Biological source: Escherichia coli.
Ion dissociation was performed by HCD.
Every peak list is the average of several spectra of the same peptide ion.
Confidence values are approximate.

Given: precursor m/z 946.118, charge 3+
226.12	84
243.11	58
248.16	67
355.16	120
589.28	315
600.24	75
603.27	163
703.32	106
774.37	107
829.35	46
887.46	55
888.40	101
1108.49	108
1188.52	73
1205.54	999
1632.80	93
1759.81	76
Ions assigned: 248.16 (y2 +TK), 589.28 (y5 +PDE), 703.32 (y6 +N), 774.37 (y7 +A), 888.40 (y8 +N), 1108.49 (y10 +GY), 1205.54 (y11 +P), 603.27 (y11^2), 1759.81 (y16), 243.11 (b3 +GQG), 1188.52 (y11-NH3), 226.12 (int PQ), 355.16 (int PQE)
Leading candidate: GQGSSSIQGFKPQESIPGYNANPDETK
Confidence: 0.90
Next best: none found
Mods: none; Chemical formula: C121H186N34O45; Share of listed intensity explained: 90%; Backbone bonds with an ion: 9 of 26; Protein's organism: Escherichia coli; Residues whose order the peaks leave open: G1-G3, S4-K11, P12-I16, G18-Y19, P23-E25, T26-K27